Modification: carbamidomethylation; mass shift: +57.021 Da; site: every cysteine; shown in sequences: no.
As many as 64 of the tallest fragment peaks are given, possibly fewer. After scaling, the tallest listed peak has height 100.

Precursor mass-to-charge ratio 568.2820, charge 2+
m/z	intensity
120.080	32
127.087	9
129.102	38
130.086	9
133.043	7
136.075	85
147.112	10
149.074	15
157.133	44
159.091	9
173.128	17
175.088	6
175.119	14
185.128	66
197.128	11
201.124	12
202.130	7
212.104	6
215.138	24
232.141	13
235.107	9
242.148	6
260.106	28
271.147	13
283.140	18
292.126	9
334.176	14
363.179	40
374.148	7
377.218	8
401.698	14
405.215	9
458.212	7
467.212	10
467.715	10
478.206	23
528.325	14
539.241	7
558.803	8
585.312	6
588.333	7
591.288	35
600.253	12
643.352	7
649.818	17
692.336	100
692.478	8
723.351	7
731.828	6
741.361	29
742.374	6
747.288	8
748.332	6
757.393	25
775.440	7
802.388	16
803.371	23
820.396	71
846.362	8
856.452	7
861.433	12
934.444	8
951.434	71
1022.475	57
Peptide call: IAMQTLDMGR
Reliability: 99%
Alternative assignments: none
Intensity explained: 54%
Protein: Short-chain specific acyl-CoA dehydrogenase, mitochondrial (Acads, G3HI59)
Position in protein: 263-272
Organism: Cricetulus griseus
Observed mass: 1134.549 Da
Order not shown by the fragments: none
Ions assigned:
ion	m/z
y6	692.336
y8	951.434
y7	820.396
b2	185.128
y9	1022.475
a2	157.133
y3	363.179
y5	591.288
MQ internal	260.106
TL internal	215.138
y4	478.206
y7-NH3	803.371
y7-H2O	802.388
y7-H2O²⁺	401.698
y1	175.119
y2	232.141
TL-H2O internal	197.128
y8-H2O²⁺ isotope	467.715
y8-H2O²⁺	467.212

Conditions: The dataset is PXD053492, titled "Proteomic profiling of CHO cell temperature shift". Sampled organism(s): Cricetulus griseus. Digestion protease: trypsin. The instrument in this experiment was Orbitrap Eclipse; ions were fragmented by HCD.